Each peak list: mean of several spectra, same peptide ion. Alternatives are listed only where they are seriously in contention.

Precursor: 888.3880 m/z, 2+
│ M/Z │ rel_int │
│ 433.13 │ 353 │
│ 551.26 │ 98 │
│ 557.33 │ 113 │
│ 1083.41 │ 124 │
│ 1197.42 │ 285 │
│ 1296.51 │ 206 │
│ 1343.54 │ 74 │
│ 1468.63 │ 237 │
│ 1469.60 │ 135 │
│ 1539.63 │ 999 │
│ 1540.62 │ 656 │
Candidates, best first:
#1 HVAGDVDEC[Carbamidomethyl]TVC[Carbamidomethyl]AGTGK, good, 90%
Mods: carbamidomethylation on C9 and carbamidomethylation on C12 | Chemical formula: C70H114N22O28S2 | Calculated mass: 1774.7614 Da | Bond coverage: 5 of 16 | Order not fixed by the main ion series: H1-V2, G4-D5, D7-C12, A13-K17
Peak identities: 433.13 y5 | 551.26 a6 | 1197.42 y11 | 1296.51 y12 | 1343.54 b12 | 1468.63 y14 | 1469.60 y14 isotope | 1539.63 y15 | 1540.62 y15 isotope

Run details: Source species: Zea mays. Precursors were fragmented using HCD. The fragment scans are low resolution (about ±0.5 m/z).